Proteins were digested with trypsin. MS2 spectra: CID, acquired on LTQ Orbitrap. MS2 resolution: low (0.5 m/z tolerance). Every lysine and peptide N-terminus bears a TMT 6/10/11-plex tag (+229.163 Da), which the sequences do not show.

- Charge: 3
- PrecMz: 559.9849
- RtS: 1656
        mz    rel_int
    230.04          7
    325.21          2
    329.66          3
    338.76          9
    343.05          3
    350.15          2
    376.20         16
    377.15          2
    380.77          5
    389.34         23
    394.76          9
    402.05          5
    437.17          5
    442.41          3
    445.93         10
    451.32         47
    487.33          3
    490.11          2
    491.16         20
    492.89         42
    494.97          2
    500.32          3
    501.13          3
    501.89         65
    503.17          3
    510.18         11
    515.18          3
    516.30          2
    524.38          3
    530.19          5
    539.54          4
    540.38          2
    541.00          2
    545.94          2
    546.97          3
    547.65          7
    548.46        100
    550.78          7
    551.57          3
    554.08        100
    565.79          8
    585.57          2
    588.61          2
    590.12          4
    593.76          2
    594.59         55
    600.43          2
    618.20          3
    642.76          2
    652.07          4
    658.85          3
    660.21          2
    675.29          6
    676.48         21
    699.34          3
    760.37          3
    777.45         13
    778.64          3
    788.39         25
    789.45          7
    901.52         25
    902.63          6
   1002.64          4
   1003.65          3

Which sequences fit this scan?
STAEGLLTQGDK [99%]

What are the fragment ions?
376.20 -> y1, 491.16 -> y2, 548.46 -> y3, 676.48 -> y4, 338.76 -> y4(2+), 777.45 -> y5, 389.34 -> y5(2+), 445.93 -> y6(2+), 675.29 -> b5, 788.39 -> b6, 394.76 -> b6(2+), 901.52 -> b7, 451.32 -> b7(2+), 1002.64 -> b8, 501.89 -> b8(2+), 565.79 -> b9(2+), 594.59 -> b10(2+), 760.37 -> y5-NH3, 492.89 -> b8-H2O(2+), 554.08 -> parent-H2O(3+), 377.15 -> y1 isotope, 778.64 -> y5 isotope, 789.45 -> b6 isotope, 902.63 -> b7 isotope

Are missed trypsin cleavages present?
Missed cleavages: none.

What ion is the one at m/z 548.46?
The ion at m/z 548.46 is y3, corresponding to the last 3 residues (GDK), charge 1+.

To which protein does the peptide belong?
3-keto-steroid reductase/17-beta-hydroxysteroid dehydrogenase 7 (HSD17B7, P56937), residues 118 to 129.

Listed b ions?
b5, b6, b7, b8, b9 and b10.